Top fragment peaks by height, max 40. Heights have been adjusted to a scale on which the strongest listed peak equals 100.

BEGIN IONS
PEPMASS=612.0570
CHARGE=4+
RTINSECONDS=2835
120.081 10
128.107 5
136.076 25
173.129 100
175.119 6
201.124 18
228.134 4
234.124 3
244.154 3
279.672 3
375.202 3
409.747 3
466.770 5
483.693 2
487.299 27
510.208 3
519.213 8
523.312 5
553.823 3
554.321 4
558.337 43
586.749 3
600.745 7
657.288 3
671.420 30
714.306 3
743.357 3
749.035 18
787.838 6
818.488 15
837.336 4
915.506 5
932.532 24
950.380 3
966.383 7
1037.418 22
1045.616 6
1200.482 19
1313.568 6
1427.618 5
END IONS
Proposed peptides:
  SISYDRGEEEAYLNFIAPSKR, probability 90%
Modifications: none; Mass error: +0.7 ppm; Matched intensity: 75%; Protein match: Engulfment and cell motility protein 3 (ELMO3, Q96BJ8); Location: 629-649; Protein's organism: Homo sapiens; Residues the ladder does not order: S1-I2, S3-Y12, P18-K20
Labelled peaks:
120.081  Imm-F
136.076  Imm-Y
173.129  a_2
175.119  y_1
201.124  b_2
228.134  internal LN
244.154  y_4++
279.672  y_5++
375.202  internal LNF
409.747  y_7++
466.770  y_8++
487.299  y_4
523.312  y_9++
558.337  y_5
671.420  y_6
749.035  y_19+++
818.488  y_7
915.506  y_8-NH3
932.532  y_8
1045.616  y_9

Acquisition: The sample under study is from Homo sapiens. Ions fragmented via HCD.